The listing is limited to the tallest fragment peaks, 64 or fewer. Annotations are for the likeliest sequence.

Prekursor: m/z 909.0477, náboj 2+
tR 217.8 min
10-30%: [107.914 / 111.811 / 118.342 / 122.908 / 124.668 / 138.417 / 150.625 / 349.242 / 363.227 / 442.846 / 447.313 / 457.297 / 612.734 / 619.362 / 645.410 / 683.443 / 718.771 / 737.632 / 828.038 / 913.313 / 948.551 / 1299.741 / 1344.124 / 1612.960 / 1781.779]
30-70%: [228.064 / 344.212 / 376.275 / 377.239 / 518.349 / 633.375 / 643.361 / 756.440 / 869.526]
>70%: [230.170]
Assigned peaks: 230.170 tag ion, 344.212 b1, 376.275 y1, 447.313 y2, 457.297 b2, 518.349 y3, 633.375 y4, 643.361 b4, 756.440 b5, 869.526 b6, 948.551 y7, 1299.741 b10
Likeliest peptide: (+229.16)-NLGELITTLN(+0.98)AAK(+229.16)
Assignment confidence: 0.99
Chemical formula: C75[13C]8H143N17[15N]2O25; Calculated monoisotopic mass: 1816.0712 Da; Precursor mass error: +5.3 ppm; Bond coverage: 9 of 12; Source protein: Triosephosphate isomerase (TPI1, P00939); Organism: Oryctolagus cuniculus; Residues the ladder does not order: G3-E4, T7-L9

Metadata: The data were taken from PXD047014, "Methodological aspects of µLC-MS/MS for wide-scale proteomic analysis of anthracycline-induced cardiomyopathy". The sample derives from Oryctolagus cuniculus. Conditions of this sample: strain: New Zealand White; material: left ventricular myocardium; tmt channels: daunorubicin-treated and saline control, 3 animals each. The peptides result from digestion with trypsin. Spectra were recorded on Q Exactive using HCD fragmentation.